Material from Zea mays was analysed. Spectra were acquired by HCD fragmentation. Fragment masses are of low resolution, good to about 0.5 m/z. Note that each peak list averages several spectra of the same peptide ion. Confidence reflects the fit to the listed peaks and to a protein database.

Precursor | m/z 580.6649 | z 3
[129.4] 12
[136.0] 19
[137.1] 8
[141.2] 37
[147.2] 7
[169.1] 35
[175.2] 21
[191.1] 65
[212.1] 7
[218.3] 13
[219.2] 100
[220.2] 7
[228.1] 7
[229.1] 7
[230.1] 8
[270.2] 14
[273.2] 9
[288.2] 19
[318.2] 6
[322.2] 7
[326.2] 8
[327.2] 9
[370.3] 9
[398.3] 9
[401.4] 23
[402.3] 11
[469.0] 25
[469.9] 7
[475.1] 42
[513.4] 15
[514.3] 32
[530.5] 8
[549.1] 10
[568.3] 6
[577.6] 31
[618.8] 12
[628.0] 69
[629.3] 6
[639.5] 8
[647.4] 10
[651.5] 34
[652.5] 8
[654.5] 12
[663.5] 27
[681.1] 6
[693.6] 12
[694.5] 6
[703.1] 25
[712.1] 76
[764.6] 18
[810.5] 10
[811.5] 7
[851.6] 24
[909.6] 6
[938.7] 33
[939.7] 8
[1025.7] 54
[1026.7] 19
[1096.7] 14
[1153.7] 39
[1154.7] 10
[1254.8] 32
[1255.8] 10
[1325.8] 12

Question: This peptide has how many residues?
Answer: Number of residues: 17.

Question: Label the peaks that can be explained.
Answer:
175.2,y1
288.2,y2
401.4,y3
514.3,y4
651.5,y5
326.2,y5^2
764.6,y6
851.6,y7
938.7,y8
1025.7,y9
513.4,y9^2
1096.7,y10
549.1,y10^2
1153.7,y11
577.6,y11^2
1254.8,y12
628.0,y12^2
1325.8,y13
663.5,y13^2
712.1,y14^2
475.1,y14^3
219.2,b2
318.2,b3
270.2,y2-H2O
568.3,y11-H2O^2
654.5,y13-H2O^2
703.1,y14-H2O^2
398.3,b4-NH3
191.1,a2
652.5,y5 13C
939.7,y8 13C
1026.7,y9 13C
1154.7,y11 13C
1255.8,y12 13C

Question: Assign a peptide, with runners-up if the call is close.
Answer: FAVPATGASSSLHILLR
Confidence in the match: secure, 99%